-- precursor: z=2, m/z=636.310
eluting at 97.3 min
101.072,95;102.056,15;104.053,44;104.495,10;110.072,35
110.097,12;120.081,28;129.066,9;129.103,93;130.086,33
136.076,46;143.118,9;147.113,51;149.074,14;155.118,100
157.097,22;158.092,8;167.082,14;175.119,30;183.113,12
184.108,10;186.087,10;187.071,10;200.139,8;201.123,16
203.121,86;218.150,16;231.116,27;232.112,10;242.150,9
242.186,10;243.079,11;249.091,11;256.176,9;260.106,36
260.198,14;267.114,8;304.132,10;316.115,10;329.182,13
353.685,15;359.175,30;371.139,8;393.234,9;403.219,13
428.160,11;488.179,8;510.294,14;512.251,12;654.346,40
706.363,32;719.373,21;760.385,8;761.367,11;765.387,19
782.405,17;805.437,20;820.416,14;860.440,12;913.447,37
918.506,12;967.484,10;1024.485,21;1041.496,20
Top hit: VMQMQGSSYIK (prob. 0.99)
Elemental formula: C54H90N14O17S2 | Share of listed intensity explained: 48% | Bond coverage: 7 of 10 | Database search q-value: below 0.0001 | Source protein: Glycoside hydrolase, family 31 (L490_3987, A0ABR4RAW1) | Neutral mass: 1270.605 Da | Stretches of unproven order: V1-M2, G6-S7, S8-Y9
Interpreted peaks:
101.072: Imm-Q
129.103: y1-H2O
203.121: a2
147.113: y1
136.076: Imm-Y
104.053: Imm-M
654.346: y6
913.447: y8
130.086: y1-NH3
359.175: b3
231.116: b2
1024.485: y9-NH3
1041.496: y9
782.405: y7
510.294: y4
260.198: y2
512.251: y9-H2O++
242.186: y2-H2O

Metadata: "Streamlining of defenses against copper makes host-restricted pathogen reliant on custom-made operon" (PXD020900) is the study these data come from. The sample analysed here came from Bordetella bronchiseptica. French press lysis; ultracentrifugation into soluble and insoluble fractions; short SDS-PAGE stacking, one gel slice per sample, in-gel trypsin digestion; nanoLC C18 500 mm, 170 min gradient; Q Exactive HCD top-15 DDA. Conditions of this sample: material: cells; medium: Stainer-Scholte medium. Enzymatic digestion was performed using trypsin. Mass spectrometer: Q Exactive.